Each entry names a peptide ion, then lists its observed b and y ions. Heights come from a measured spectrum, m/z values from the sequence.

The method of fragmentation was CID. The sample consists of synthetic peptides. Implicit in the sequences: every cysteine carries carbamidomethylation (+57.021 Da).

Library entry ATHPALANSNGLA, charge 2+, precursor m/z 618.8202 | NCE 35
203.1390,1 y2
260.1605,1 y3
310.1510,3 b3
461.2354,4 y5
478.2408,4 b5
489.2436,1 b10²⁺
517.7543,20 b11²⁺
574.2964,100 b12²⁺
575.2784,43 y6
583.3016,8 y12²⁺
591.3250,18 b6
646.3155,5 y7
662.3621,8 b7
759.3995,3 y8
776.4050,9 b8
863.4370,4 b9
927.4894,4 y10
977.4799,8 b10
1034.5013,13 b11

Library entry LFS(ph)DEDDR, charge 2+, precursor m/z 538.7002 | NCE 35
175.1190,18 y1
261.1598,43 b2
267.6114,3 y4²⁺
290.1459,61 y2
325.1248,2 y5²⁺
405.1729,14 y3
408.6240,7 y6²⁺
428.1581,20 b3
482.1582,37 y7²⁺
534.2155,1 y4
543.1851,1 b4
649.2424,29 y5
672.2277,7 b5
787.2546,31 b6
816.2407,100 y6
902.2816,13 b7
963.3091,10 y7

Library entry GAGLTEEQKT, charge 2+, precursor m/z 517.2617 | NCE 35
186.0873,6 b3
248.1605,28 y2
299.1714,36 b4
317.6558,1 y5²⁺
368.1796,9 y6²⁺
376.2191,11 y3
400.2191,26 b5
424.7216,5 y7²⁺
453.2324,27 y8²⁺
457.7325,100 b9²⁺
488.7509,8 y9²⁺
505.2617,39 y4
529.2617,16 b6
634.3043,34 y5
658.3043,13 b7
735.3519,97 y6
786.3629,47 b8
848.4360,5 y7
905.4575,20 y8
914.4578,26 b9

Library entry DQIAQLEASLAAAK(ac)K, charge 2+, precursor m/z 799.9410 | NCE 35
244.0928,5 b2
317.2183,19 y2
357.1768,9 b3
365.7265,1 y7²⁺
388.2554,23 y3
401.2451,1 y8²⁺
428.2140,7 b4
459.2926,27 y4
465.7664,2 y9²⁺
522.3084,5 y10²⁺
530.3297,28 y5
556.2725,53 b5
586.3377,3 y11²⁺
621.8563,4 y12²⁺
643.4138,15 y6
669.3566,23 b6
678.3983,7 y13²⁺
726.8883,10 b14²⁺
730.4457,20 y7
742.4276,4 y14²⁺
869.4363,15 b8
930.5255,26 y9
956.4683,9 b9
1043.6095,100 y10
1069.5524,8 b10
1140.5895,22 b11
1171.6681,12 y11
1211.6266,22 b12
1242.7052,21 y12
1282.6637,18 b13
1355.7893,3 y13
1452.7693,14 b14

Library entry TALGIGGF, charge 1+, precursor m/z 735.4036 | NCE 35
223.1077,4 y2
280.1292,17 y3
343.1976,12 b4
393.2133,20 y4
450.2347,31 y5
456.2816,69 b5
513.3031,51 b6
563.3188,82 y6
570.3246,100 b7
634.3559,3 y7

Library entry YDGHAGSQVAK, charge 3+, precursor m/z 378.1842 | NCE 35
147.1128,2 y1
218.1499,2 y2
237.0926,1 b4²⁺
279.0975,1 b2
317.2183,4 y3
330.6874,2 y7²⁺
399.2169,1 y8²⁺
427.7276,5 y9²⁺
445.2769,2 y4
473.1779,2 b4
485.2411,100 y10²⁺
589.3304,3 y6
660.3675,1 y7

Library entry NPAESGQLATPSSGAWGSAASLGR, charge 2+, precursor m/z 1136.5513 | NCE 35
412.1827,1 b4
432.2565,3 y4
503.2936,3 y5
574.3307,3 y6
661.3628,3 y7
684.2947,5 b7
718.3842,10 y8
797.3788,10 b8
868.4159,18 b9
904.4636,8 y9
969.4636,30 b10
975.5007,2 y10
995.4849,5 y21²⁺
1031.0034,3 y22²⁺
1032.5221,7 y11
1079.5298,11 y23²⁺
1119.5542,11 y12
1206.5862,3 y13
1240.5804,2 b13
1303.6389,100 y14
1368.6390,3 b15
1404.6866,41 y15
1475.7238,23 y16
1554.7183,4 b16
1588.8077,9 y17
1611.7397,1 b17
1698.7719,2 b18
1716.8663,1 y18
1769.8090,1 b19
1773.8878,3 y19
1840.8461,2 b20
1860.9199,4 y20